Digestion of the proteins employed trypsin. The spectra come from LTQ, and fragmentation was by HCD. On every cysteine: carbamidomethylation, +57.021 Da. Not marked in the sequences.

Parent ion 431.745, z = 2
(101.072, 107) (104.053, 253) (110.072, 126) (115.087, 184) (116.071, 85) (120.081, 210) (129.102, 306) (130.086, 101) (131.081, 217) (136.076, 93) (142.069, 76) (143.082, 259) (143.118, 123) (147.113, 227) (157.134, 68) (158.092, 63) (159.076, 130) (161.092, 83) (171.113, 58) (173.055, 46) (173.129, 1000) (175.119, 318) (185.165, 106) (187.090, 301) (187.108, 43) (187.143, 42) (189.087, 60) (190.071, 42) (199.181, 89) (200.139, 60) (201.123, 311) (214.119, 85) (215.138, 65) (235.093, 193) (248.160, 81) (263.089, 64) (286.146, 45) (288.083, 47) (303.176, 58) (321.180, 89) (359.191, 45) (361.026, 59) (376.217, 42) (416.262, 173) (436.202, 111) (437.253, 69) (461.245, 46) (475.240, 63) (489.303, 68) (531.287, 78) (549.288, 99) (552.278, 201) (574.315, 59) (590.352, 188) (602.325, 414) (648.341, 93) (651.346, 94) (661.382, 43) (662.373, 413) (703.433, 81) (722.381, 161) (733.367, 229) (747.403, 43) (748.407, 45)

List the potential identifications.
TVLLDSSK
ID confidence: 0.99

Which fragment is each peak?
y1 +K	147.113
y3 +SS	321.180
y4 +D	436.202
y5 +L	549.288
y6 +L	662.373
b2 +TV	201.123
y1-H2O	129.102
y1-NH3	130.086
a2	173.129

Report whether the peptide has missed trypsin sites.
Zero missed sites.

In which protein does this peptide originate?
Beta-fructofuranosidase, insoluble isoenzyme CWINV4 (CWINV4, Q8W413), residues 358 to 365; number of other genes with the same peptide: 2.

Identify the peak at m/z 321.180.
The identity of the m/z 321.180 peak is y3: the last 3 residues (SSK), charge 1+.